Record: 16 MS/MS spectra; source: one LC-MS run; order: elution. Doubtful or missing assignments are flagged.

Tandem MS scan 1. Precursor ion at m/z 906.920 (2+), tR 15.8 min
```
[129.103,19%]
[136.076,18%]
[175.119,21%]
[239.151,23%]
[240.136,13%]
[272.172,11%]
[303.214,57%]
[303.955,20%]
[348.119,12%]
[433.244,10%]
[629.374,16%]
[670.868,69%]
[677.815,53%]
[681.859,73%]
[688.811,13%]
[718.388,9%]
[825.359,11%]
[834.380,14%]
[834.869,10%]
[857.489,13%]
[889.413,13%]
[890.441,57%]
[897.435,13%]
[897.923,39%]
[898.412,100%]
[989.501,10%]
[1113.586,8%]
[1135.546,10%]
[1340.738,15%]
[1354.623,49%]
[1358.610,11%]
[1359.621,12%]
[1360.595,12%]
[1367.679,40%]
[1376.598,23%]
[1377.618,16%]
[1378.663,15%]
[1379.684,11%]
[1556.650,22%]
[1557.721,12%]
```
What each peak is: {"433.244": "y4", "897.435": "y8", "1135.546": "y10", "129.103": "y1-H2O", "1376.598": "y12-NH3", "688.811": "y12-NH3++", "834.380": "y14-NH3++", "239.151": "b2-H2O", "240.136": "b2-NH3", "825.359": "b14-NH3++", "897.923": "prec-H2O++", "898.412": "prec-NH3++", "136.076": "immonium Y"}
Candidate sequences: {"QKYEETHAELEASQK with a sodium ion in place of a proton (+21.982 Da); the site is not settled": "40%"}

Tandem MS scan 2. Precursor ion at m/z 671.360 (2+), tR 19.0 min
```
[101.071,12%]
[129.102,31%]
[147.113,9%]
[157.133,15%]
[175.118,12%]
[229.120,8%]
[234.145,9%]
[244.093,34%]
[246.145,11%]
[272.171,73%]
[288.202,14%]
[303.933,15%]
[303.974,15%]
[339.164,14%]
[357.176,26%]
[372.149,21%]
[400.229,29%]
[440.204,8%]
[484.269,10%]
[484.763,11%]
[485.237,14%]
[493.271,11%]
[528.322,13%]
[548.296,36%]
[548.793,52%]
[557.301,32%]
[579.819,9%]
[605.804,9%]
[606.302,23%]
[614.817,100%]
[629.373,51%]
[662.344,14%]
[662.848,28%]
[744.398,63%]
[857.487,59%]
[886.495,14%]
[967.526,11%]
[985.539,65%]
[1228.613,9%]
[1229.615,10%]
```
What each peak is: {"175.118": "y1", "272.171": "y2", "400.229": "y3", "528.322": "y4", "629.373": "y5", "744.398": "y6", "857.487": "y7", "985.539": "y8", "493.271": "y8++", "557.301": "y9++", "1228.613": "y10", "614.817": "y10++", "229.120": "b2", "357.176": "b3", "485.237": "b4", "967.526": "y8-H2O", "484.269": "y8-H2O++", "484.763": "y8-NH3++", "548.296": "y9-H2O++", "548.793": "y9-NH3++", "605.804": "y10-H2O++", "606.302": "y10-NH3++", "339.164": "b3-H2O", "662.344": "prec-H2O++", "662.848": "prec-NH3++", "244.093": "int N[+0.9840]Q", "372.149": "int N[+0.9840]QQ", "101.071": "immonium Q", "1229.615": "y10 isotope"}
Candidate sequences: {"IN[+0.9840]QQLDTKQPR": "99%"}
Monoisotopic mass: 1340.7048 Da
Intensity explained: 85%
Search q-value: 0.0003

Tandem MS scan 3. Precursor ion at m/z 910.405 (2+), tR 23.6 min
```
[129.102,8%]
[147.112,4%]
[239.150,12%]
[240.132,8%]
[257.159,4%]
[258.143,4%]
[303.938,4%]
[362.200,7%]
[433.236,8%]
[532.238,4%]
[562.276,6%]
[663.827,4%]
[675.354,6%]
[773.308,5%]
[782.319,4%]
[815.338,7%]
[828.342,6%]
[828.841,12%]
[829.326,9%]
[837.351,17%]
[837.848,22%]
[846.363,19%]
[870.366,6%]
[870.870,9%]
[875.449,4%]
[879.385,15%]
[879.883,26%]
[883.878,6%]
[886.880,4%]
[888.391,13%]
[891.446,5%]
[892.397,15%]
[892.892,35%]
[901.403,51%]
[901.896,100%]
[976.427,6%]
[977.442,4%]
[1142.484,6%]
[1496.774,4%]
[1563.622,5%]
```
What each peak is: {"147.112": "y1", "362.200": "y3", "433.236": "y4", "562.276": "y5", "675.354": "y6", "1142.484": "y10", "1563.622": "y13", "782.319": "y13++", "846.363": "y14++", "257.159": "b2", "773.308": "b13++", "837.351": "b14++", "129.102": "y1-H2O", "258.143": "y2-NH3", "837.848": "y14-NH3++", "239.150": "b2-H2O", "240.132": "b2-NH3", "532.238": "b4-NH3", "828.342": "b14-H2O++", "828.841": "b14-NH3++", "901.403": "prec-H2O++", "901.896": "prec-NH3++"}
Candidate sequences: {"QKYEETQAELEASQK, carrying a calcium ion in place of two protons (+37.947 Da) at an undetermined site": "90%"}

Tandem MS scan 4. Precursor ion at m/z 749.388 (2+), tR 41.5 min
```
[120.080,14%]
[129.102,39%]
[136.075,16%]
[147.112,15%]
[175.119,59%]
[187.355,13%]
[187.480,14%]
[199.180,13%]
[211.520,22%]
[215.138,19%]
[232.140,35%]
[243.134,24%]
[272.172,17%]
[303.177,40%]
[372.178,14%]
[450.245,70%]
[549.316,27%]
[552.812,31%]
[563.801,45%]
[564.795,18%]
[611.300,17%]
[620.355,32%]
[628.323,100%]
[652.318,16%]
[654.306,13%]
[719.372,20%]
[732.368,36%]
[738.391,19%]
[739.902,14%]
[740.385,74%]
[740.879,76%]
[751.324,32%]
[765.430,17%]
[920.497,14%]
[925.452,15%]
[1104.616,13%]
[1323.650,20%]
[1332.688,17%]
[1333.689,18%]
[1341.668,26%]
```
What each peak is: {"175.119": "y1", "232.140": "y2", "303.177": "y3", "450.245": "y4", "549.316": "y5", "620.355": "y6", "920.497": "y9", "1104.616": "y11", "552.812": "y11++", "628.323": "y12++", "243.134": "b2", "1323.650": "b13", "215.138": "a2", "740.385": "prec-H2O++", "740.879": "prec-NH3++", "120.080": "immonium F"}
Candidate sequences: {"IEEALGDKAVFAGR and a sodium ion in place of a proton (+21.982 Da), position not fixed by the fragments": "90%"}

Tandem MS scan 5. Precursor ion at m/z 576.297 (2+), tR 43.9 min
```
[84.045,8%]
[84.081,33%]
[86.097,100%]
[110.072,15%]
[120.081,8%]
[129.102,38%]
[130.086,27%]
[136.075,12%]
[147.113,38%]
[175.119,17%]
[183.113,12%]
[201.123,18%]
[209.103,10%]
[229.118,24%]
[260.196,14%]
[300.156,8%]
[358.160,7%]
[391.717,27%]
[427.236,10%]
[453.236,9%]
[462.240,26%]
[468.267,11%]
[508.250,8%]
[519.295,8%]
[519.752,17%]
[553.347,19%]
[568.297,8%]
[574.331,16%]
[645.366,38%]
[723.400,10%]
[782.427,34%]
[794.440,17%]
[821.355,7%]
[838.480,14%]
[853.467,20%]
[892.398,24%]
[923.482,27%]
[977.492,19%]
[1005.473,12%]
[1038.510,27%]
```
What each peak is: {"147.113": "y1", "260.196": "y2", "723.400": "y6", "794.440": "y7", "923.482": "y8", "462.240": "y8++", "1038.510": "y9", "519.752": "y9++", "229.118": "b2", "358.160": "b3", "821.355": "b7", "892.398": "b8", "1005.473": "b9", "129.102": "y1-H2O", "130.086": "y1-NH3", "453.236": "y8-H2O++", "201.123": "a2", "977.492": "a9", "84.045": "immonium E-H2O", "84.081": "immonium K-NH3", "86.097": "immonium L/I"}
Candidate sequences: {"LDEAEQLALK + a sodium ion in place of a proton (+21.982 Da) (site open)": "45%", "LDEAEQIALK, carrying a sodium ion in place of a proton (+21.982 Da) at an undetermined site": "45%"}

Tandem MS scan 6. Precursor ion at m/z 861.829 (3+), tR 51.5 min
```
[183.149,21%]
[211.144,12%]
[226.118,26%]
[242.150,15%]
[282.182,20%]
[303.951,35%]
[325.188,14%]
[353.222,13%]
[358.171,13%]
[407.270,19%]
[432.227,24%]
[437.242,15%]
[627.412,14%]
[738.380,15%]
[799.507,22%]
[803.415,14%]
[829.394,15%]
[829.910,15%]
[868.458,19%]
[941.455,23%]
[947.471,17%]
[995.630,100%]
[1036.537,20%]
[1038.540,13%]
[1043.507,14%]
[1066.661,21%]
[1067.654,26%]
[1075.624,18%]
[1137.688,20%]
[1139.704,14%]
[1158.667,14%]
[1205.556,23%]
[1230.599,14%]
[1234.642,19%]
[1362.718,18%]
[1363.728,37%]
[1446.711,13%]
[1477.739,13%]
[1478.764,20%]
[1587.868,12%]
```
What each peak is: {"627.412": "y6", "799.507": "y8", "995.630": "y10", "1066.661": "y11", "1137.688": "y12", "1075.624": "y22++", "432.227": "b4", "868.458": "b8", "1036.537": "b10", "1234.642": "b12", "282.182": "int PIA"}
Candidate sequences: {"TMKAPPIEPAPTPIAAPVTAPVVGKK as its M+2 isotope": "90%"}
Monoisotopic mass: 2580.4713 Da
Intensity explained: 37%
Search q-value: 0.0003

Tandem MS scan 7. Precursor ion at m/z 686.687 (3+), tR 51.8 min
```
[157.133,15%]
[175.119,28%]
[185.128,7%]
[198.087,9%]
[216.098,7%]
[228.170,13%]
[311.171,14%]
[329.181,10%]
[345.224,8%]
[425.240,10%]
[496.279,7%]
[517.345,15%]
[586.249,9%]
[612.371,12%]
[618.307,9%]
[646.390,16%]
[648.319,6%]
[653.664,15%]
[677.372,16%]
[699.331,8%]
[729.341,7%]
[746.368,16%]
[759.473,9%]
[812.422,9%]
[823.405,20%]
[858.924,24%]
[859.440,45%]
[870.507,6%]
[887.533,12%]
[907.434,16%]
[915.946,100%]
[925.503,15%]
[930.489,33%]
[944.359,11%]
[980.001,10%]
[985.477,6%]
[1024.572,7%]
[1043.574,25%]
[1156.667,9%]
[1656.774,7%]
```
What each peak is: {"175.119": "y1", "517.345": "y4", "646.390": "y5", "759.473": "y6", "887.533": "y7", "823.405": "y13++", "858.924": "y14++", "915.946": "y15++", "980.001": "y16++", "653.664": "y16+++", "228.170": "b2", "870.507": "y7-NH3", "907.434": "y15-NH3++"}
Candidate sequences: {"VKNAYEESLDQLETLKR plus a sodium ion in place of a proton (+21.982 Da), site not determined": "90%"}

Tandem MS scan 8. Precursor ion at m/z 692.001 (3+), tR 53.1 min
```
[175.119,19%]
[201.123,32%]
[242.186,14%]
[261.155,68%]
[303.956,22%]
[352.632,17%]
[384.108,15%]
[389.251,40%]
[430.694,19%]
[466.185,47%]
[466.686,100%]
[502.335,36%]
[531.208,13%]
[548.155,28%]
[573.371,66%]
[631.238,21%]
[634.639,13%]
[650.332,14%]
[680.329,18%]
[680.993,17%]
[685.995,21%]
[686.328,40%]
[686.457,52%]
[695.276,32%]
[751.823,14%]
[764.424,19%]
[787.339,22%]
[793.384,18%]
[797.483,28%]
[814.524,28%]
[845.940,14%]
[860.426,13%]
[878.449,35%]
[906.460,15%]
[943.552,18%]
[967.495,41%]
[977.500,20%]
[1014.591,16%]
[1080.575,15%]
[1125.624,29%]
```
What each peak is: {"261.155": "y3", "389.251": "y4", "502.335": "y5", "573.371": "y6", "686.457": "y7", "814.524": "y8", "943.552": "y9", "1014.591": "y10", "650.332": "b5", "878.449": "b7", "797.483": "y8-NH3", "860.426": "b7-H2O", "201.123": "a2", "685.995": "prec-H2O+++", "686.328": "prec-NH3+++", "242.186": "int LK"}
Candidate sequences: {"DLQHRLDEAEQLALKGGK, carrying an iron(III) ion in place of three protons (+52.911 Da) at an undetermined site": "45%", "DLQHRLDEAEQIALKGGK and an iron(III) ion in place of three protons (+52.911 Da), position not fixed by the fragments": "45%"}

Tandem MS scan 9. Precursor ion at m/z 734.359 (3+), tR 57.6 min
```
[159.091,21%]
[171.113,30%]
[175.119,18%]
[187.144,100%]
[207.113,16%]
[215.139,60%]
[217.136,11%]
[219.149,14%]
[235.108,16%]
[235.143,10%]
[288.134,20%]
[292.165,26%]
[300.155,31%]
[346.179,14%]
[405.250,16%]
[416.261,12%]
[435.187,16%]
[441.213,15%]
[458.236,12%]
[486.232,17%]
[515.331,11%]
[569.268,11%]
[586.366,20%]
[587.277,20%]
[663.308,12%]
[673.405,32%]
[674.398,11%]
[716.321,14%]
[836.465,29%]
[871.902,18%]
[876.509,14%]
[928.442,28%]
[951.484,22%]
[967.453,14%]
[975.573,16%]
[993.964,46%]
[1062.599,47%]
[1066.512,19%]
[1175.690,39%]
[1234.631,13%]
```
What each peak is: {"175.119": "y1", "416.261": "y3", "515.331": "y4", "586.366": "y5", "673.405": "y6", "836.465": "y7", "951.484": "y8", "1066.512": "y9", "871.902": "y15++", "928.442": "y16++", "993.964": "y17++", "215.139": "b2", "346.179": "b3", "967.453": "b8", "187.144": "a2", "171.113": "int AV"}
Candidate sequences: {"TLMLNEDKPADDYSAVLQR plus a sodium ion in place of a proton (+21.982 Da), site not determined": "90%"}

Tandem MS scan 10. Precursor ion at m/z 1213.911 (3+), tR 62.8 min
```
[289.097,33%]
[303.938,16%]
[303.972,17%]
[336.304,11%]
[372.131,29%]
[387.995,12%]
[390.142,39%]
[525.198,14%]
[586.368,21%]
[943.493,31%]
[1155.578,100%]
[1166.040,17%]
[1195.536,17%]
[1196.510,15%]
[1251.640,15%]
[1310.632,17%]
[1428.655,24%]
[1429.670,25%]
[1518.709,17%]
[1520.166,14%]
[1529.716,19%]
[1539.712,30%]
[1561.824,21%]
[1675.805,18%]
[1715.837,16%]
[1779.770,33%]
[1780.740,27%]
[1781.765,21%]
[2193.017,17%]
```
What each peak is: {"586.368": "y5", "943.493": "y8", "1155.578": "y10", "1529.716": "y13", "1715.837": "y14", "1310.632": "y21++", "1518.709": "y25++", "289.097": "b2", "390.142": "b3", "1251.640": "y11-NH3", "372.131": "b3-H2O", "1428.655": "b12-H2O", "2193.017": "b18-NH3", "1429.670": "b12-H2O isotope"}
Candidate sequences: {"C[+57.0215]QTLVSDVDYKHPLHEWTC[+57.0215]LPDQNDVIQAR as its M+2 isotope": "90%"}
Monoisotopic mass: 3636.7090 Da
Intensity explained: 59%
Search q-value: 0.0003

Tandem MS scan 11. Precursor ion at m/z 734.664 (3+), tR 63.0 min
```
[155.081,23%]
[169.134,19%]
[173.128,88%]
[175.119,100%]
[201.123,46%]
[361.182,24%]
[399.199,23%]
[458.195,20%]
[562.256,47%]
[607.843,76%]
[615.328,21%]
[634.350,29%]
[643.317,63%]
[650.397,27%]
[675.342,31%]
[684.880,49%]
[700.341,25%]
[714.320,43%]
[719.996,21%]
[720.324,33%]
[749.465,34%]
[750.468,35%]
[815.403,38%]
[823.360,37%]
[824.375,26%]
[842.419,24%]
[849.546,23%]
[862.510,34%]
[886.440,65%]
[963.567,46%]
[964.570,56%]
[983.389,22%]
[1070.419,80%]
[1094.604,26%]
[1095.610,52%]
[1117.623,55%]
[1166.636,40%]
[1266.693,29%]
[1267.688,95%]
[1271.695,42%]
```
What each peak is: {"175.119": "y1", "361.182": "y3", "562.256": "y5", "675.342": "y6", "643.317": "b7", "815.403": "b9", "886.440": "b10", "458.195": "y4-NH3", "399.199": "b9-H2O++"}
Candidate sequences: {"RGTGGVDTAAVGAVFDISNADR with an iron(III) ion in place of three protons (+52.911 Da); the site is not settled": "40%"}

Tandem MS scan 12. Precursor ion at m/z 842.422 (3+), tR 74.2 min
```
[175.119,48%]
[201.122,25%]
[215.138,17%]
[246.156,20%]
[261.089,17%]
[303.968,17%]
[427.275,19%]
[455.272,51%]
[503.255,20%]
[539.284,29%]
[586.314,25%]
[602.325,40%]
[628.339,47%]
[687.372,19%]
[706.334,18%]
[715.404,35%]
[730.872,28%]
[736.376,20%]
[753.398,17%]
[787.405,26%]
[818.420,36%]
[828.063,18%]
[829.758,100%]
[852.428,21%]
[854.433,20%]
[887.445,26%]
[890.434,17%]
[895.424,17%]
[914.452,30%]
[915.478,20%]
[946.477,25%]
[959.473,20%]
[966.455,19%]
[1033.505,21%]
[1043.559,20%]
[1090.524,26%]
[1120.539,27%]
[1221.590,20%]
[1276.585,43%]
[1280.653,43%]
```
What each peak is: {"818.420": "y7", "946.477": "y9", "1033.505": "y10", "1120.539": "y11", "1221.590": "y12", "753.398": "b6", "736.376": "b6-NH3"}
Candidate sequences: {"QLLHNFPPDQLTSSGAPFWSGPK as its M+1 isotope": "90%"}
Monoisotopic mass: 2523.2547 Da
Intensity explained: 15%

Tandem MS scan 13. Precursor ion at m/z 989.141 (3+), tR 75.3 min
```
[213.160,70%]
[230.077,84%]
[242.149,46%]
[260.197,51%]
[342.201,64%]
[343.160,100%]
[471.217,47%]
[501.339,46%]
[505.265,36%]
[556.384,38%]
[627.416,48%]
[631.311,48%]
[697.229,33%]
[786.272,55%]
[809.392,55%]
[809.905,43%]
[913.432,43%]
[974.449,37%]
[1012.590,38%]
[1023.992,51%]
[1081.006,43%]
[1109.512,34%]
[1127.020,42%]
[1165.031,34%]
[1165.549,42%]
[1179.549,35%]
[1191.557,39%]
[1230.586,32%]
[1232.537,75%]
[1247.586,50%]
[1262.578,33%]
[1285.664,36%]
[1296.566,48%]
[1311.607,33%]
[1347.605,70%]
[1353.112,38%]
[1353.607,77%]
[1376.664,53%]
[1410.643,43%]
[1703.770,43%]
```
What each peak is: {"556.384": "y5", "627.416": "y6", "1012.590": "y10", "1285.664": "y13", "213.160": "b2", "342.201": "b3", "505.265": "b4", "1165.549": "y22-H2O++"}
Candidate sequences: {"IVEYLQSYDEITAMTGDGVNDAPALKK and an aluminium ion in place of three protons (+23.958 Da), position not fixed by the fragments": "40%"}

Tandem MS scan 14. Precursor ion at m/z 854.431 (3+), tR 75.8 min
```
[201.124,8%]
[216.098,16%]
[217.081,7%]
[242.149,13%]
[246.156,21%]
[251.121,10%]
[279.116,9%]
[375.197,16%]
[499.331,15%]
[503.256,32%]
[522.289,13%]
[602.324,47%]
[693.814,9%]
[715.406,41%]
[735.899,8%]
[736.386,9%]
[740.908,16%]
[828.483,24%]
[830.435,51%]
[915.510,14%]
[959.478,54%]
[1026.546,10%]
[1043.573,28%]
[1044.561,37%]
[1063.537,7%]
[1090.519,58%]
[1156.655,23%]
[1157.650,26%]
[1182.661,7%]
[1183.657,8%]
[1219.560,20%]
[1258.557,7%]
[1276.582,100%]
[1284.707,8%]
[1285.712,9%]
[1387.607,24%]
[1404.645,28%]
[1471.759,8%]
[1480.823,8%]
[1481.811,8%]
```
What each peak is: {"246.156": "y2", "375.197": "y3", "503.256": "y4", "602.324": "y5", "830.435": "y7", "959.478": "y8", "1090.519": "y9", "1219.560": "y10", "1276.582": "y11", "1404.645": "y12", "828.483": "b7", "915.510": "b8", "1043.573": "b9", "522.289": "b9++", "1156.655": "b10", "1284.707": "b11", "735.899": "b13++", "1387.607": "y12-NH3", "693.814": "y12-H2O++", "1026.546": "b9-NH3", "201.124": "int IS", "216.098": "int SQ", "217.081": "int TD", "242.149": "int QI", "1157.650": "b10 isotope", "1285.712": "b11 isotope"}
Candidate sequences: {"KKLETDISQIQGEMEDIVQEAR as its M+1 isotope": "60%", "KKLETDISQIQ[+0.9840]GEMEDIVQEAR": "15%", "KKLETDISQ[+0.9840]IQGEMEDIVQEAR": "5%"}

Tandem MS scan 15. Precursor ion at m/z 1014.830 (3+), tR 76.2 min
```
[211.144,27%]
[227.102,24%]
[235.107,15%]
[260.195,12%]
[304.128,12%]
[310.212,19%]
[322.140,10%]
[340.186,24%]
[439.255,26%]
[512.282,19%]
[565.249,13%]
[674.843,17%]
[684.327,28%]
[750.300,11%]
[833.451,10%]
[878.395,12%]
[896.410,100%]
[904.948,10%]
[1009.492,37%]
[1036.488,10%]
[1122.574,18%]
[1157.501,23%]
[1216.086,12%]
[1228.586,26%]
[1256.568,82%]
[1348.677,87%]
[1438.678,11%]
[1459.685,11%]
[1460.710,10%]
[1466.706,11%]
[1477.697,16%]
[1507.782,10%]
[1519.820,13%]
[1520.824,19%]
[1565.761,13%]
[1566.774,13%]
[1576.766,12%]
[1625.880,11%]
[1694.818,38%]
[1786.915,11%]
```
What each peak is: no assignments
Candidate sequences: none found

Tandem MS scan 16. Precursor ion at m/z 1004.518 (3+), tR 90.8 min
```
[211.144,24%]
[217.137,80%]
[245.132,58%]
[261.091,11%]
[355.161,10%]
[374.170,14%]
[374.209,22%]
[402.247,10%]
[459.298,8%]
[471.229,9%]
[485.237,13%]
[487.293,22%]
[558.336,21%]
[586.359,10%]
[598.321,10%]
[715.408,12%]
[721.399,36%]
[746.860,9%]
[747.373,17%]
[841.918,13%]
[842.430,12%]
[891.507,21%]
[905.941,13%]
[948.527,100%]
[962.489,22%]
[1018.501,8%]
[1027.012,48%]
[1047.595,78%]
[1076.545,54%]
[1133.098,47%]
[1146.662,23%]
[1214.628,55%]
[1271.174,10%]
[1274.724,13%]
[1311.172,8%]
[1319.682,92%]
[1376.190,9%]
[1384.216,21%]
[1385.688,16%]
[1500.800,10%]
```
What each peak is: no assignments
Candidate sequences: unknown

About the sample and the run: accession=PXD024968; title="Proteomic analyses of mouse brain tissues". The sample analysed here came from Mus musculus. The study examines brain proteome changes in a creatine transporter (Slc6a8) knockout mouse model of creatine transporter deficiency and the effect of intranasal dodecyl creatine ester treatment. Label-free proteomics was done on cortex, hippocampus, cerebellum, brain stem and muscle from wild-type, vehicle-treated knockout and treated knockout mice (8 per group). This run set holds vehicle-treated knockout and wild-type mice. The proteins underwent trypsin digestion. Run on Q Exactive HF, fragmented with HCD.